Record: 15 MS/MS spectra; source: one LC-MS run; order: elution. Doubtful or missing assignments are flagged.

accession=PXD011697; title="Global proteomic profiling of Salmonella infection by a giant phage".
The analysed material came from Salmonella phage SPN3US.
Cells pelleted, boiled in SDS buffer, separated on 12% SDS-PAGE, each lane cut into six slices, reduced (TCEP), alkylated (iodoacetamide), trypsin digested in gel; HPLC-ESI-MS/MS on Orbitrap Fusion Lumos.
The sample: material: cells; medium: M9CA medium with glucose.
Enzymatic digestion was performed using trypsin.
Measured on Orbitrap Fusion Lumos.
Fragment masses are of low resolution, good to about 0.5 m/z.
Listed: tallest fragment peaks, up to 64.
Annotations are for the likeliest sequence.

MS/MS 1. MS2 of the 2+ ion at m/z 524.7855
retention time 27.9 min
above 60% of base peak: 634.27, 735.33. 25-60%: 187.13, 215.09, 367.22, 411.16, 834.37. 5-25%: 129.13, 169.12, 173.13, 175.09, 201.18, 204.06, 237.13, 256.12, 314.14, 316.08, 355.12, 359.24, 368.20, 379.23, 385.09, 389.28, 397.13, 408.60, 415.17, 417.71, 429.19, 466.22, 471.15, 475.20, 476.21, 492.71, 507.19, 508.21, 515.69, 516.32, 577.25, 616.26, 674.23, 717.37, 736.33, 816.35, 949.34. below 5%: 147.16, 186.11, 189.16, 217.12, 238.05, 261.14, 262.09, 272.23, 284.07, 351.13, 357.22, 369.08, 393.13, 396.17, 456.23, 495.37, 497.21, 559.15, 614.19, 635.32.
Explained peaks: 147.16 -> y1 +K; 204.06 -> y2 +G; 389.28 -> y3 +K(+57.02); 476.21 -> y4 +S; 577.25 -> y5 +T; 634.27 -> y6 +G; 735.33 -> y7 +T; 834.37 -> y8 +V; 417.71 -> y8++; 949.34 -> y9 +D; 475.20 -> y9++; 215.09 -> b2 +VD; 314.14 -> b3 +V; 415.17 -> b4 +T; 129.13 -> y1-H2O; 186.11 -> y2-H2O; 559.15 -> y5-H2O; 616.26 -> y6-H2O; 717.37 -> y7-H2O; 816.35 -> y8-H2O; 397.13 -> b4-H2O; 187.13 -> a2 or y2-NH3; 515.69 -> p-H2O++; 635.32 -> y6 13C; 736.33 -> y7 13C
Call: VDVTGTSK(+57.02)GK
Chance of being right: 0.70
Measured neutral mass: 1047.556 Da

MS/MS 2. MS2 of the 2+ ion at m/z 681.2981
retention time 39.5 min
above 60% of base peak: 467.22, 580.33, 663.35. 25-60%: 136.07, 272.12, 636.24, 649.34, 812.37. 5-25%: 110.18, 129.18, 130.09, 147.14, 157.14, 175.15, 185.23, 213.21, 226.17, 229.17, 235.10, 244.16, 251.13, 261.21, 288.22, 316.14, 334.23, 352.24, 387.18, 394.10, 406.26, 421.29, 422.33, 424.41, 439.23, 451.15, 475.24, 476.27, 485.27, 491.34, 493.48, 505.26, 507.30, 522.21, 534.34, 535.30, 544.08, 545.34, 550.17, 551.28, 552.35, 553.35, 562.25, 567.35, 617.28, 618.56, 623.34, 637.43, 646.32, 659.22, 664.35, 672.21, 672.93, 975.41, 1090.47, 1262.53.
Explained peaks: 147.14 -> y1 +K; 261.21 -> y2 +N; 491.34 -> y4 +TQ(+0.98); 562.25 -> y5 +A; 649.34 -> y6 +S; 812.37 -> y7 +Y; 975.41 -> y8 +Y; 1090.47 -> y9 +D; 1262.53 -> y11 +GD; 157.14 -> b2 +VG; 272.12 -> b3 +D; 387.18 -> b4 +D; 550.17 -> b5 +Y; 522.21 -> a5; 129.18 -> a2 or y1-H2O; 244.16 -> a3 or y2-NH3; 672.21 -> p-H2O++; 136.07 -> Imm-Y
Call: VGDDYYSATQ(+0.98)NK
Chance of being right: 0.90
Other candidates: VGDDYYSATQN(+0.98)K (prob. 0.05)
PTMs: deamidation on Q10; Chemical formula: C58H84N14O24; Explained intensity: 31%; Measured neutral mass: 1360.582 Da

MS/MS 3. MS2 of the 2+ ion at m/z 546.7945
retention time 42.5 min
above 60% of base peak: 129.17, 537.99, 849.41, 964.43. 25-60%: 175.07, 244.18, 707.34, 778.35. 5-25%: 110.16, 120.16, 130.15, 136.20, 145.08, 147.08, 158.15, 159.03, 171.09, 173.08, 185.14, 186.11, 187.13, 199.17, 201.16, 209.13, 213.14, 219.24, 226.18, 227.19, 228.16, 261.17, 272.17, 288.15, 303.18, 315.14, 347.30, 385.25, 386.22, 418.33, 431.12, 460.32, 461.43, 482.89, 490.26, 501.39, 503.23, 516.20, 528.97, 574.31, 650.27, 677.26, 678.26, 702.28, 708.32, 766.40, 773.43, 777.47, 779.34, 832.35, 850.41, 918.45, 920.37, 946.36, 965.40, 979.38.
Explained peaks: 175.07 -> y1 +R; 288.15 -> y2 +L; 503.23 -> y4 +TN; 650.27 -> y5 +F; 707.34 -> y6 +G; 778.35 -> y7 +A; 849.41 -> y8 +A; 964.43 -> y9 +N(+0.98); 482.89 -> y9++; 244.18 -> b2 +KN(+0.98); 315.14 -> b3 +A; 918.45 -> b9; 158.15 -> y1-NH3; 832.35 -> y8-NH3; 537.99 -> p-H2O++; 120.16 -> Imm-F; 708.32 -> y6 13C; 779.34 -> y7 13C; 850.41 -> y8 13C; 965.40 -> y9 13C
Call: KN(+0.98)AAGFTNLR
Chance of being right: 0.99
PTMs: deamidation on N2; Chemical formula: C47H77N15O15; Explained intensity: 47%; Measured neutral mass: 1091.574 Da

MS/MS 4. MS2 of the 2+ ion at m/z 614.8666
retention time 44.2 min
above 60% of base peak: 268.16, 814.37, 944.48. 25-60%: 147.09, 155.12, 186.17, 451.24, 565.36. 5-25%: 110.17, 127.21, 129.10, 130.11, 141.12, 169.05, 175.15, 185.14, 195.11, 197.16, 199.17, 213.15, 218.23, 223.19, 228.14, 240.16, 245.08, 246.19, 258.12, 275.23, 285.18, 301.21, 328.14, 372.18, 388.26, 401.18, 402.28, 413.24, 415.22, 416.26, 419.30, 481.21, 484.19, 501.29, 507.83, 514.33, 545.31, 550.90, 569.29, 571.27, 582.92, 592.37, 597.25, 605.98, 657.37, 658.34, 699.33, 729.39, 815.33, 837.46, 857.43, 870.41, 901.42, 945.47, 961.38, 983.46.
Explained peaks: 147.09 -> y1 +K; 246.19 -> y2 +V; 545.31 -> y5 +EGL; 729.39 -> y7 +AI; 857.43 -> y8 +Q; 944.48 -> y9 +S; 565.36 -> y10++ +K(+57.02); 285.18 -> b2 +VK(+57.02); 372.18 -> b3 +S; 571.27 -> b5 +QA; 870.41 -> b8 +IEG; 983.46 -> b9 +L; 129.10 -> y1-H2O; 228.14 -> y2-H2O; 268.16 -> b2-NH3; 605.98 -> p-H2O++; 945.47 -> y9 13C
Call: VK(+57.02)SQAIEGLVK
Chance of being right: 0.75
Measured neutral mass: 1227.719 Da

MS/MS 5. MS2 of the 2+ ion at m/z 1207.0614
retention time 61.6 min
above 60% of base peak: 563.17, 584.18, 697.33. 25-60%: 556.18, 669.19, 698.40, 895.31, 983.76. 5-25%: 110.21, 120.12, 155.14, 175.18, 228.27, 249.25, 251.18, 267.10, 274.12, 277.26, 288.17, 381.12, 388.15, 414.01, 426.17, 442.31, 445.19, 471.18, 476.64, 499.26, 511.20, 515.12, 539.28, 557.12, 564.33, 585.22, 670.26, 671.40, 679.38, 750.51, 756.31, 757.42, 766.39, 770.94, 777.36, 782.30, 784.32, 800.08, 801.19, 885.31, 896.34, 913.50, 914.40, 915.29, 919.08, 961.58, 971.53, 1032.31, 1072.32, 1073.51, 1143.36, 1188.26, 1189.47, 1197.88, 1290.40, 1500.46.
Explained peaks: 175.18 -> y1 +R; 274.12 -> y2 +V; 563.17 -> y4 +C(+57.02)E; 777.36 -> y6 +VD; 914.40 -> y7 +H; 971.53 -> y8 +G; 1072.32 -> y9 +T; 750.51 -> y13++; 983.76 -> y17++; 584.18 -> b5; 697.33 -> b6 +I; 784.32 -> b7 +S; 913.50 -> b8 +E; 679.38 -> b6-H2O; 766.39 -> b7-H2O; 895.31 -> b8-H2O; 556.18 -> a5; 756.31 -> a7; 885.31 -> a8; 120.12 -> Imm-F; 564.33 -> y4 13C; 585.22 -> b5 13C; 698.40 -> b6 13C; 915.29 -> y7 13C
Call: LGFEHISEPLGC(+57.02)TGHVDC(+57.02)EVR picked at isotope +1
Chance of being right: 0.99
PTMs: carbamidomethylation on C12 and carbamidomethylation on C18; Chemical formula: C102H158N30O34S2; Explained intensity: 57%; Measured neutral mass: 2412.108 Da (M+1 peak)

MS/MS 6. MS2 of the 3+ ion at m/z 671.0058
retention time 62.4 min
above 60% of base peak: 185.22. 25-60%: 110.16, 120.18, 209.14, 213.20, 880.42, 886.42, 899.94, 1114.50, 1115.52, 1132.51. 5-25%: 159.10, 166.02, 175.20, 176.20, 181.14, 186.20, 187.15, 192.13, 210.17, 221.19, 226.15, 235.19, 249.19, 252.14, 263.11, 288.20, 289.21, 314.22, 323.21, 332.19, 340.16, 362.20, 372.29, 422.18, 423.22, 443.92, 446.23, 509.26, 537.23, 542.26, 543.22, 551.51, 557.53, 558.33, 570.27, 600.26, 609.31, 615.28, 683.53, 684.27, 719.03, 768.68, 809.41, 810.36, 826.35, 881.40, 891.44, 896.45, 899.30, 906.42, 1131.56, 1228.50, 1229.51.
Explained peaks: 175.20 -> y1 +R; 446.23 -> y4 +LTG; 609.31 -> y5 +Y; 809.41 -> y7 +AE; 880.42 -> y8 +A; 509.26 -> y9++ +H; 340.16 -> y9+++; 1114.50 -> y10 +P; 615.28 -> y11++ +N(+0.98); 684.27 -> y12++ +H; 826.35 -> y15++ +DVA; 551.51 -> y15+++; 899.94 -> y16++ +F; 213.20 -> b2 +VI; 1131.56 -> b10; 185.22 -> a2; 332.19 -> a3; 110.16 -> Imm-H; 120.18 -> Imm-F; 810.36 -> y7 13C; 881.40 -> y8 13C; 1115.52 -> y10 13C
Call: VIFDVAHN(+0.98)PHAAEYLTGR
Chance of being right: 0.75
Measured neutral mass: 2009.996 Da

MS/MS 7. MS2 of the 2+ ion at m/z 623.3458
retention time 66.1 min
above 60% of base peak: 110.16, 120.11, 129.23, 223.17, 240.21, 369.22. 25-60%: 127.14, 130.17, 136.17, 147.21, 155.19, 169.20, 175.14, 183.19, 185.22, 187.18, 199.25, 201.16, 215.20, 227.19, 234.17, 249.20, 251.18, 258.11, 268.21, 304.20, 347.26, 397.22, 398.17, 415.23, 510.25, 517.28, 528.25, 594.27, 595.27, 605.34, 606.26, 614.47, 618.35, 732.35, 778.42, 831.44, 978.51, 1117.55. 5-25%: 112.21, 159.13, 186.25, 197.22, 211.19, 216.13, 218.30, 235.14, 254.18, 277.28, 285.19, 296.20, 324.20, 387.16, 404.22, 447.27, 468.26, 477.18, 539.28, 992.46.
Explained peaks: 147.21 -> y1 +K; 404.22 -> y3 +QE; 517.28 -> y4 +L; 618.35 -> y5 +T; 732.35 -> y6 +N; 831.44 -> y7 +V; 978.51 -> y8 +F; 155.19 -> b1 +(+26.02)-Q; 268.21 -> b2 +L; 415.23 -> b3 +F; 258.11 -> y2-H2O; 251.18 -> b2-NH3; 397.22 -> b3-H2O; 127.14 -> a1; 240.21 -> a2; 387.16 -> a3 or y3-NH3; 614.47 -> p-H2O++; 120.11 -> Imm-F
Call: (+26.02)-QLFVNTLQEK
Chance of being right: 0.85
PTMs: an acetaldehyde adduct on the N-terminus; Explained intensity: 37%; Measured neutral mass: 1244.677 Da

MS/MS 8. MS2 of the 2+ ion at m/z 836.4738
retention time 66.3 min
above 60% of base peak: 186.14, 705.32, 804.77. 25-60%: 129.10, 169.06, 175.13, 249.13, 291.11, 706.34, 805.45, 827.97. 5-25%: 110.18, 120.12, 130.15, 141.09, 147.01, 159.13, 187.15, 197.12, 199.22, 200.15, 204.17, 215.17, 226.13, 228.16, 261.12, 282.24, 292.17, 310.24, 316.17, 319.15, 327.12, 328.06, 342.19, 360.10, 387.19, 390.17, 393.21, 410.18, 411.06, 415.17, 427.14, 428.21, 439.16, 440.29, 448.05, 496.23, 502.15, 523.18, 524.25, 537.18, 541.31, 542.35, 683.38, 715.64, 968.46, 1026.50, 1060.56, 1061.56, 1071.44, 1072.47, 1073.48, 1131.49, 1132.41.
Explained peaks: 147.01 -> y1 +K; 204.17 -> y2 +G; 291.11 -> y3 +S; 390.17 -> y4 +V; 537.18 -> y5 +F; 705.32 -> y7 +PA; 1060.56 -> y11; 1131.49 -> y12 +A; 428.21 -> b3 +EIK(+57.02); 541.31 -> b4 +I; 683.38 -> b6 +AA; 129.10 -> y1-H2O; 186.14 -> y2-H2O; 410.18 -> b3-H2O; 523.18 -> b4-H2O; 215.17 -> a2; 120.12 -> Imm-F; 706.34 -> y7 13C
Call: EIK(+57.02)IAAANVPAFVSGK
Chance of being right: 0.60
Other candidates: E(+57.02)IKIAAANVPAFVSGK (prob. 0.10)
Measured neutral mass: 1670.933 Da

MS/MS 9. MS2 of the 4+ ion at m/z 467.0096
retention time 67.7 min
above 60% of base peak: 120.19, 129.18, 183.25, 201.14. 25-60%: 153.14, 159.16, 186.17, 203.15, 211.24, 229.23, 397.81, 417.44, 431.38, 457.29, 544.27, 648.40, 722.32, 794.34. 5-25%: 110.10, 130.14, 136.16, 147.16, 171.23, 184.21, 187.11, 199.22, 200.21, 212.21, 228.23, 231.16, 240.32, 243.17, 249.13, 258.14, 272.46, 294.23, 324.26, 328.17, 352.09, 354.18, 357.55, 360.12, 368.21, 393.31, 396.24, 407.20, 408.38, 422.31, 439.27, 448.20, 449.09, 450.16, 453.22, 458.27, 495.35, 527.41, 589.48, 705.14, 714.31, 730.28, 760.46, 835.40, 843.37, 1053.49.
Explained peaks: 147.16 -> y1 +K; 294.23 -> y2 +M(+15.99); 407.20 -> y3 +I; 544.27 -> y4 +H; 843.37 -> y6 +LW; 422.31 -> y6++; 1053.49 -> y8 +PI; 352.09 -> y8+++; 648.40 -> y11++ +GGK; 705.14 -> y12++ +I; 229.23 -> b2 +PM; 328.17 -> b3 +V; 457.29 -> b4 +E; 129.18 -> y1-H2O; 211.24 -> b2-H2O; 439.27 -> b4-H2O; 397.81 -> b8-H2O++; 201.14 -> a2; 527.41 -> y8++ or y4-NH3; 730.28 -> y5 or b13++; 110.10 -> Imm-H; 159.16 -> Imm-W
Call: PMVEIGGKPILWHIM(+15.99)K
Chance of being right: 0.99
PTMs: oxidation on M15; Chemical formula: C87H141N21O20S2; Explained intensity: 41%; Measured neutral mass: 1864.009 Da

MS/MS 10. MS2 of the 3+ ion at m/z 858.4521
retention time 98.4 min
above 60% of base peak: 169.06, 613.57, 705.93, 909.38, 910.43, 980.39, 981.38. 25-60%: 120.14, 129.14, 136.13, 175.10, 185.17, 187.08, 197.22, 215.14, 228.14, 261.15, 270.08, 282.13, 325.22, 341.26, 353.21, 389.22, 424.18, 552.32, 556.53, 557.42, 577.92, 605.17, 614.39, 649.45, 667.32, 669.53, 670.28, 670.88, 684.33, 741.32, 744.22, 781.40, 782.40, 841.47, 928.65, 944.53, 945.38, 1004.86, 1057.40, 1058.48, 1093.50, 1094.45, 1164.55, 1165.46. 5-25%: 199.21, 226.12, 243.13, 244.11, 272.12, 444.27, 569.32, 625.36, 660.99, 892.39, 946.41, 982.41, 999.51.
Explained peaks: 175.10 -> y1 +R; 389.22 -> y3 +TI; 552.32 -> y4 +Y; 667.32 -> y5 +D; 781.40 -> y6 +N; 909.38 -> y7 +Q; 980.39 -> y8 +A; 1093.50 -> y9 +L; 1164.55 -> y10 +A; 744.22 -> b6; 1057.40 -> b9 +AEI; 577.92 -> b10++ +P; 613.57 -> b11++ +A; 741.32 -> b14++ +LAA; 270.08 -> y2-H2O; 892.39 -> y7-NH3; 660.99 -> b12-H2O++; 670.28 -> b12++ or b5-NH3; 136.13 -> Imm-Y; 782.40 -> y6 13C
Call: SLDWK(+57.02)GAEIPALAALAQNDYTIR
Chance of being right: 0.60
Other candidates: (+57.02)-SLDWKGAEIPALAALAQNDYTIR (prob. 0.05)
Measured neutral mass: 2572.334 Da

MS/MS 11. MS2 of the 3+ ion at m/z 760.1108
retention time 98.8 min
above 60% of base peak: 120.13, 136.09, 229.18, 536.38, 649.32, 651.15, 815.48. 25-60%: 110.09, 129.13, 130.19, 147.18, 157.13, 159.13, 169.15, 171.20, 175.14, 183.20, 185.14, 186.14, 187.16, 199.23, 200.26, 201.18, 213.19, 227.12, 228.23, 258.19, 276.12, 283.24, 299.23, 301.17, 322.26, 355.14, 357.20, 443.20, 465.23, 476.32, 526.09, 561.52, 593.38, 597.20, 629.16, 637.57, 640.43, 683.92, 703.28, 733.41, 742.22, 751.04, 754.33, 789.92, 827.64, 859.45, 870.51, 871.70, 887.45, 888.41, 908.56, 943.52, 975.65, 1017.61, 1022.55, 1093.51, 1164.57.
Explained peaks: 147.18 -> y1 +K; 276.12 -> y2 +E; 476.32 -> y4 +TV; 887.45 -> y8; 593.38 -> y10++ +IK(+57.02); 629.16 -> y11++ +A; 815.48 -> y14++ +PLY; 651.15 -> y17+++ +HAI; 229.18 -> b2 +DL; 465.23 -> b4 +VH; 536.38 -> b5 +A; 649.32 -> b6 +I; 859.45 -> b8 +PL; 1022.55 -> b9 +Y; 1093.51 -> b10 +A; 129.13 -> y1-H2O; 357.20 -> y3-H2O; 870.51 -> y8-NH3; 943.52 -> b17-H2O++; 201.18 -> a2; 754.33 -> p-H2O+++; 110.09 -> Imm-H; 136.09 -> Imm-Y; 888.41 -> y8 13C
Call: DLVHAIPLYAIK(+57.02)QGLLTVEK
Chance of being right: 0.75
Measured neutral mass: 2277.311 Da

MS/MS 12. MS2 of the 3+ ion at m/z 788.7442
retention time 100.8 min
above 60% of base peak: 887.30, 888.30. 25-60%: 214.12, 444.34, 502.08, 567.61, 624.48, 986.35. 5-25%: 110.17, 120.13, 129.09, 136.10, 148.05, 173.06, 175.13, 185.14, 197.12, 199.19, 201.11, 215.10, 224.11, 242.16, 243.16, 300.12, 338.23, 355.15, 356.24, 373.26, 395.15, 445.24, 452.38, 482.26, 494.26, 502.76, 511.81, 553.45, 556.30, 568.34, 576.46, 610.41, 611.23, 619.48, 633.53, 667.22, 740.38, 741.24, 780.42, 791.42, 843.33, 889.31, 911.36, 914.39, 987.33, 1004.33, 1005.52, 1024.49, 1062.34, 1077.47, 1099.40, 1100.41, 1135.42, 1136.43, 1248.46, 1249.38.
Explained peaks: 148.05 -> y1 +E; 887.30 -> y7; 444.34 -> y7++; 986.35 -> y8 +V; 1099.40 -> y9 +I; 1005.52 -> y17++; 242.16 -> b2 +QL; 355.15 -> b3 +I; 576.46 -> b10++; 633.53 -> b11++ +L; 224.11 -> b2-H2O; 338.23 -> b3-NH3; 1004.33 -> b9-NH3; 1135.42 -> b10-NH3; 567.61 -> b10-H2O++; 624.48 -> b11-H2O++; 214.12 -> a2; 1100.41 -> b19-H2O++ or b19-NH3++; 110.17 -> Imm-H; 888.30 -> y7 13C; 987.33 -> y8 13C; 1136.43 -> b10-NH3 13C
Call: QLIN(+0.98)TVHVDMLIVPLRDEEE
Chance of being right: 0.35
Measured neutral mass: 2363.211 Da

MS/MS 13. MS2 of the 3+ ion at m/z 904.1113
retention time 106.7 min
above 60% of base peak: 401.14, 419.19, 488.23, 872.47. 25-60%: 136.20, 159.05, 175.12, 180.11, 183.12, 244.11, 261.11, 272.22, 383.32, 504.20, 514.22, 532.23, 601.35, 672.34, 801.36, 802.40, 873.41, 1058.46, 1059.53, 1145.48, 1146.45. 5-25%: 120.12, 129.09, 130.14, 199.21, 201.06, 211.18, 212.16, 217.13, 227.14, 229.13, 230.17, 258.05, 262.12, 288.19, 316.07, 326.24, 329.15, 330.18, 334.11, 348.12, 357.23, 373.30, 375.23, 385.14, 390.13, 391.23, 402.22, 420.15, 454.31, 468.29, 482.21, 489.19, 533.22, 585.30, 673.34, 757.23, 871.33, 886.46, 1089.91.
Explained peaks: 175.12 -> y1 +R; 288.19 -> y2 +L; 401.14 -> y3 +L; 488.23 -> y4 +S; 601.35 -> y5 +I; 672.34 -> y6 +A; 801.36 -> y7 +E; 872.47 -> y8 +A; 1058.46 -> y9 +W; 1145.48 -> y10 +S; 1089.91 -> y19++; 261.11 -> b2 +LM(+15.99); 348.12 -> b3 +S; 419.19 -> b4 +A; 532.23 -> b5 +I; 330.18 -> b3-H2O; 514.22 -> b5-H2O; 136.20 -> Imm-Y; 159.05 -> Imm-W; 402.22 -> y3 13C; 420.15 -> b4 13C; 489.19 -> y4 13C; 673.34 -> y6 13C; 873.41 -> y8 13C; 1059.53 -> y9 13C; 1146.45 -> y10 13C
Call: LM(+15.99)SAIPLN(+0.98)GVC(+57.02)DNYSWAEAISLLR
Chance of being right: 0.35
Other candidates: LM(+15.99)SAIPLNGVC(+57.02)DN(+0.98)YSWAEAISLLR (prob. 0.05)
Measured neutral mass: 2709.312 Da

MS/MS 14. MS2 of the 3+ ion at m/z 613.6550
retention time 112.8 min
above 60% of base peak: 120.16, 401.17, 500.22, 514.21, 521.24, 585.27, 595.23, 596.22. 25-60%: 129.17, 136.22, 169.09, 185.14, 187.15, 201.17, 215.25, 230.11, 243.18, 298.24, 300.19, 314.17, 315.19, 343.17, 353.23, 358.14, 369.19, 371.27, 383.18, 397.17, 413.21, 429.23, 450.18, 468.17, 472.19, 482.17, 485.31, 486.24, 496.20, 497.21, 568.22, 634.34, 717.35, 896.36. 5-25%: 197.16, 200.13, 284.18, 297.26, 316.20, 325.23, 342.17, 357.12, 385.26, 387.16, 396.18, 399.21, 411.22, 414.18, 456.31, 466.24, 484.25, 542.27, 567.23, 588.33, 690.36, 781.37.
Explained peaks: 401.17 -> y3 +EPR; 201.17 -> y3++; 472.19 -> y4 +A; 585.27 -> y5 +L; 450.18 -> y8++ +SKV; 353.23 -> b7++; 397.17 -> b8++ +S; 514.21 -> b10++ +FS; 567.23 -> y10++ or y5-H2O; 120.16 -> Imm-F
Call: ESGM(+15.99)VKGSFSKVLAEPR picked at isotope +1
Chance of being right: 0.75
Measured neutral mass: 1837.943 Da (M+1 peak)

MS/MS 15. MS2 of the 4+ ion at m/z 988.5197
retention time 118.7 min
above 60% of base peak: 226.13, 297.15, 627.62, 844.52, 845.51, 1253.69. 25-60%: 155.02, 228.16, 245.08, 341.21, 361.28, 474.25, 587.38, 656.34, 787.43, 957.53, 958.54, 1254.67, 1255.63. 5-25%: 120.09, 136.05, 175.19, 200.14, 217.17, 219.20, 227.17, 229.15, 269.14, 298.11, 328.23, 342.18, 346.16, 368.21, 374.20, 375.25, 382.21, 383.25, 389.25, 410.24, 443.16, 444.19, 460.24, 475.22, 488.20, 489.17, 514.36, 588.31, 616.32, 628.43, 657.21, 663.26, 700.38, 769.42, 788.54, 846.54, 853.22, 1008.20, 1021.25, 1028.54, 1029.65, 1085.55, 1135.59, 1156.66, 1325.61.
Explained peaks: 175.19 -> y1 +R; 361.28 -> y3 +SV; 474.25 -> y4 +L; 587.38 -> y5 +L; 700.38 -> y6 +L; 787.43 -> y7 +S; 844.52 -> y8 +G; 957.53 -> y9 +L; 1028.54 -> y10 +A; 1156.66 -> y12 +GA; 1253.69 -> y13 +P; 627.62 -> y13++; 228.16 -> b2 +LN; 341.21 -> b3 +L; 488.20 -> b4 +F; 616.32 -> b5 +Q; 1135.59 -> b20++; 769.42 -> y7-H2O; 200.14 -> a2; 460.24 -> a4; 120.09 -> Imm-F; 136.05 -> Imm-Y; 475.22 -> y4 13C; 1254.67 -> y13 13C
Call: LNLFQLSAH(+57.02)PGIVQEGYDETDEIAPGAALGSLLLSVR
Chance of being right: 0.55
Measured neutral mass: 3950.050 Da